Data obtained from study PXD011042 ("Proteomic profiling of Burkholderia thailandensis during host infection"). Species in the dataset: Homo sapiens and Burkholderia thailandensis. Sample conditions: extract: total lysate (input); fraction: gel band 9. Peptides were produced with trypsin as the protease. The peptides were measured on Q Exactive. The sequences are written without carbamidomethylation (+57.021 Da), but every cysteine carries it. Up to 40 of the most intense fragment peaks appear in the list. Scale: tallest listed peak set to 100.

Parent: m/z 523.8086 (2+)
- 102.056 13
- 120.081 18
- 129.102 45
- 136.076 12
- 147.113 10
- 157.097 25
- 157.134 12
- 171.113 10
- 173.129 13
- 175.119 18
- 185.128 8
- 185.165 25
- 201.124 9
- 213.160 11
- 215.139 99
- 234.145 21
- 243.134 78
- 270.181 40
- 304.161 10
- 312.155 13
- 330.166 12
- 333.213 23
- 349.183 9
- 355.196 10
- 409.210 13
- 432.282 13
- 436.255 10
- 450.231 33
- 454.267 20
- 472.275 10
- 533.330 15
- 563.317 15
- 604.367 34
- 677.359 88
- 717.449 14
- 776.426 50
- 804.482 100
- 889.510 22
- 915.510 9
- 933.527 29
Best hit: IESLATVVSK, probability 0.99
Elemental formula: C46H83N11O16; Monoisotopic mass: 1045.6019 Da; Precursor error: +0.7 ppm; From protein: Homoserine dehydrogenase (C7S16_0963, A0AAW9D1U5); Location: 415-424; Protein's organism: Burkholderia thailandensis; Observed mass: 1045.603 Da; Stretches of unproven order: none
Marked peaks: 804.48 y8 | 215.14 a2 | 243.13 b2 | 129.10 y1-18 | 604.37 y6 | 933.53 y9 | 333.21 y3 | 234.15 y2 | 533.33 y5 | 717.45 y7 | 432.28 y4 | 102.06 E immonium | 173.13 int. SL-28 | 312.16 b3-18 | 330.17 b3 | 157.13 int. LA-28 | 147.11 y1 | 915.51 y9-18 | 201.12 int. SL | 185.13 int. LA